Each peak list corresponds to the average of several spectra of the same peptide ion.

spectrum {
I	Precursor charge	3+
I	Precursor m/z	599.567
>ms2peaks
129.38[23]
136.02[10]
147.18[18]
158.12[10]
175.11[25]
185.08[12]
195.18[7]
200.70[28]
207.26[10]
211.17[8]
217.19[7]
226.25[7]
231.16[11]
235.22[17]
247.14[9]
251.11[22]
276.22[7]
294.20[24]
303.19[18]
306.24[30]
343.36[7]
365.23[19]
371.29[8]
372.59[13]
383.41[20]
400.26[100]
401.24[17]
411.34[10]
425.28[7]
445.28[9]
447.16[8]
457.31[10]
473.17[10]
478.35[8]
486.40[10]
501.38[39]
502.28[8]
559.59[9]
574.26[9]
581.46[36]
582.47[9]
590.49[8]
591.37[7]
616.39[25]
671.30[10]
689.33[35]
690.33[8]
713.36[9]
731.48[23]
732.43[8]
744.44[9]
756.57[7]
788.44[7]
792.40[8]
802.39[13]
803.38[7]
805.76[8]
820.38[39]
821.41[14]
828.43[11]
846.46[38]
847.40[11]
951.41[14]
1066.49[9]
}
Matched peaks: 175.11 -> y1+ +R, 303.19 -> y3+ +GA, 400.26 -> y4+ +P, 200.70 -> y4++, 501.38 -> y5+ +T, 616.39 -> y6+ +D, 846.46 -> y8+ +DD, 473.17 -> b4+, 574.26 -> b5+ +T, 689.33 -> b6+ +D, 820.38 -> b7+ +M, 951.41 -> b8+ +M, 1066.49 -> b9+ +D, 158.12 -> y1-NH3+, 713.36 -> y7-H2O+, 828.43 -> y8-H2O+, 671.30 -> b6-H2O+, 802.39 -> b7-H2O+, 445.28 -> a4+, 792.40 -> a7+, 251.11 -> a2+ or y5++, 731.48 -> y7+ or y13++, 136.02 -> imm. Y, 401.24 -> y4+ 13C, 502.28 -> y5+ 13C, 690.33 -> b6+ 13C, 803.38 -> b7-H2O+ 13C, 821.41 -> b7+ 13C, 847.40 -> y8+ 13C
Peptide: DYGHTDMMDDDTPGAR
ID confidence: very strong
Mods: none | Molecular formula: C71H105N21O30S2 | Cleavages seen: 11 of 15 | Order not fixed by the main ion series: D1-H4, G14-A15

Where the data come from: The sample was prepared from Zea mays. MS/MS fragmentation: HCD. Expect fragment mass errors of up to 0.5 m/z.